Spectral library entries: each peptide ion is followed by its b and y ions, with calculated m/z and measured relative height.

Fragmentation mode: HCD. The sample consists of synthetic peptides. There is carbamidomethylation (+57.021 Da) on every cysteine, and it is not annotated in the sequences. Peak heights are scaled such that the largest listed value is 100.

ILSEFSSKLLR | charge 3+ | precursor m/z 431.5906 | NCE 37
175.119, 59 y(1)
227.175, 16 b(2)
265.195, 5 y(4)^2+
288.203, 26 y(2)
308.711, 12 y(5)^2+
352.227, 34 y(6)^2+
401.287, 44 y(3)
425.761, 43 y(7)^2+
490.282, 7 y(8)^2+
529.382, 25 y(4)
533.798, 18 y(9)^2+
590.340, 2 y(10)^2+
616.414, 50 y(5)
703.446, 100 y(6)
850.515, 73 y(7)
979.557, 15 y(8)
1066.589, 15 y(9)

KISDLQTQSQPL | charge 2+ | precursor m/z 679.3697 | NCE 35
132.102, 3 y(1)
229.155, 100 y(2)
329.218, 1 b(3)
393.721, 2 b(7)^2+
444.245, 2 y(4)
501.267, 1 b(9)^2+
557.329, 5 b(5)
685.388, 7 b(6)
786.436, 5 b(7)
914.494, 4 y(8)
1001.526, 3 b(9)
1129.585, 7 b(10)

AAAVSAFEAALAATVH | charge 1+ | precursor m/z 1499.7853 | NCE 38
143.081, 22 b(2)
156.077, 100 y(1)
214.119, 52 b(3)
255.145, 31 y(2)
313.187, 19 b(4)
356.193, 20 y(3)
400.219, 15 b(5)
427.230, 16 y(4)
471.256, 17 b(6)
498.267, 10 y(5)
611.351, 6 y(6)
618.325, 9 b(7)
747.367, 22 b(8)
818.404, 19 b(9)
889.441, 9 b(10)

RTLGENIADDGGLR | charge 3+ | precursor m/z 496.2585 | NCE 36
175.119, 9 y(1)
258.156, 2 b(2)
279.156, 1 b(5)^2+
288.203, 1 y(2)
336.177, 1 b(6)^2+
345.224, 4 y(3)
371.240, 10 b(3)
392.719, 2 b(7)^2+
402.246, 46 y(4)
428.262, 10 b(4)
517.273, 44 y(5)
557.304, 32 b(5)
632.300, 42 y(6)
671.347, 100 b(6)
703.337, 31 y(7)
784.431, 9 b(7)
816.421, 1 y(8)

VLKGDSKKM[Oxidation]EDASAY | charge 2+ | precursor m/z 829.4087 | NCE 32
182.081, 21 y(1)
213.160, 25 b(2)
253.118, 17 y(2)
340.150, 6 y(3)
341.255, 8 b(3)
398.276, 6 b(4)
411.187, 6 y(4)
513.303, 23 b(5)
566.805, 3 b(10)^2+
600.335, 5 b(6)
624.319, 25 b(11)^2+
659.285, 6 y(12)^2+
659.837, 35 b(12)^2+
703.353, 50 b(13)^2+
723.332, 60 y(13)^2+
728.430, 13 b(7)
738.872, 100 b(14)^2+
779.875, 23 y(14)^2+
856.525, 11 b(8)
930.387, 8 y(8)
1058.482, 4 y(9)
1132.603, 2 b(10)
1145.514, 11 y(10)
1247.630, 8 b(11)
1260.541, 6 y(11)
1317.563, 29 y(12)
1445.658, 10 y(13)

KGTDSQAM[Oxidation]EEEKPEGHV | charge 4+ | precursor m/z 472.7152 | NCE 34
118.086, 10 y(1)
186.124, 4 b(2)
255.145, 16 y(2)
269.635, 17 y(5)^2+
287.171, 9 b(3)
309.148, 5 b(6)^2+
312.167, 20 y(3)
333.682, 8 y(6)^2+
344.667, 3 b(7)^2+
398.203, 8 y(7)^2+
400.845, 4 y(10)^3+
402.198, 47 b(4)
418.184, 2 b(8)^2+
424.524, 5 y(11)^3+
441.209, 10 y(4)
462.725, 10 y(8)^2+
489.230, 33 b(5)
496.221, 5 y(13)^3+
527.246, 37 y(9)^2+
538.262, 100 y(5)
547.227, 2 b(10)^2+
587.253, 4 y(16)^3+
600.764, 39 y(10)^2+
617.289, 38 b(6)
636.282, 32 y(11)^2+
666.357, 15 y(6)
688.326, 25 b(7)
724.322, 2 b(13)^2+
795.400, 12 y(7)
835.361, 2 b(8)
924.442, 10 y(8)
1053.485, 9 y(9)

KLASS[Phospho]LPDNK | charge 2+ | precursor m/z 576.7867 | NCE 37
147.113, 22 y(1)
242.186, 12 b(2)
261.156, 66 y(2)
313.223, 15 b(3)
376.183, 8 y(3)
400.255, 3 b(4)
473.235, 100 y(4)
512.739, 2 y(9)^2+
586.320, 27 y(5)
680.338, 2 b(6)
892.418, 5 b(8)
911.387, 5 y(8)

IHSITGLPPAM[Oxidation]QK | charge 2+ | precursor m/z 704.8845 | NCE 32
147.113, 6 y(1)
251.150, 89 b(2)
275.171, 3 y(2)
338.182, 28 b(3)
344.178, 2 y(6)^2+
410.240, 1 b(8)^2+
422.207, 6 y(3)
451.266, 3 b(4)
493.244, 2 y(4)
552.314, 3 b(5)
590.297, 7 y(5)
609.336, 15 b(6)
648.342, 13 y(12)^2+
687.349, 100 y(6)
722.420, 12 b(7)
800.433, 4 y(7)
857.455, 11 y(8)
958.503, 14 y(9)
1071.587, 7 y(10)
1158.619, 21 y(11)

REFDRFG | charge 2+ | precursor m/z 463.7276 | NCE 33
223.108, 30 y(2)
286.151, 19 b(2)
352.677, 66 b(5)^2+
379.209, 81 y(3)
426.212, 4 b(6)^2+
433.219, 23 b(3)
494.236, 8 y(4)
548.246, 100 b(4)
641.304, 51 y(5)
770.347, 55 y(6)

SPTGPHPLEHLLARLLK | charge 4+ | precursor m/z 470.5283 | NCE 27
147.113, 11 y(1)
185.092, 17 b(2)
187.144, 6 y(3)^2+
286.140, 2 b(3)
289.140, 2 b(6)^2+
357.255, 4 y(6)^2+
413.797, 9 y(7)^2+
434.947, 32 y(11)^3+
480.633, 4 y(12)^3+
512.984, 11 y(13)^3+
527.259, 9 b(10)^2+
531.991, 17 y(14)^3+
546.848, 4 y(9)^2+
565.674, 100 y(15)^3+
577.273, 4 b(6)
583.801, 2 b(11)^2+
598.025, 19 y(16)^3+
600.419, 6 y(5)
603.390, 4 y(10)^2+
651.916, 36 y(11)^2+
713.503, 13 y(6)
720.446, 4 y(12)^2+
768.972, 2 y(13)^2+
797.483, 4 y(14)^2+
826.587, 4 y(7)

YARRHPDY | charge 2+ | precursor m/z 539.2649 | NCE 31
297.108, 1 y(2)
342.688, 8 b(5)^2+
391.209, 2 b(3)
394.161, 11 y(3)
422.215, 1 y(6)^2+
448.728, 92 b(7)^2+
457.733, 100 y(7)^2+
547.310, 5 b(4)
684.369, 1 b(5)
687.321, 2 y(5)

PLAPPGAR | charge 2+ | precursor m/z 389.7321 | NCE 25
175.119, 2 y(1)
211.144, 51 b(2)
249.145, 19 y(5)^2+
282.181, 32 b(3)
284.664, 2 y(6)^2+
379.234, 2 b(4)
400.230, 12 y(4)
497.283, 87 y(5)
568.320, 100 y(6)
681.404, 33 y(7)

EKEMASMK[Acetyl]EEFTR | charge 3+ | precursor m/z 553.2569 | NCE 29
175.119, 9 y(1)
258.145, 3 b(2)
276.167, 11 y(2)
387.187, 3 b(3)
423.235, 27 y(3)
426.217, 23 y(6)^2+
489.225, 1 b(8)^2+
491.737, 14 y(7)^2+
518.228, 6 b(4)
535.253, 6 y(8)^2+
552.278, 49 y(4)
589.265, 6 b(5)
676.297, 8 b(6)
681.320, 100 y(5)
807.338, 11 b(7)
851.426, 43 y(6)
977.443, 3 b(8)
982.466, 5 y(7)
1069.498, 2 y(8)

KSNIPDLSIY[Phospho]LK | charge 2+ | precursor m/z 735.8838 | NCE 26
147.113, 9 y(1)
216.134, 4 b(2)
260.197, 7 y(2)
330.177, 5 b(3)
443.261, 49 b(4)
503.227, 13 y(3)
514.757, 2 y(8)^2+
540.314, 2 b(5)
606.289, 5 b(10)^2+
616.311, 5 y(4)
655.341, 12 b(6)
671.836, 2 y(11)^2+
703.343, 13 y(5)
768.425, 6 b(7)
816.427, 17 y(6)
855.457, 3 b(8)
931.454, 4 y(7)
968.541, 9 b(9)
1028.506, 100 y(8)
1141.590, 6 y(9)
1211.571, 7 b(10)
1255.633, 7 y(10)
1324.655, 8 b(11)
1342.665, 14 y(11)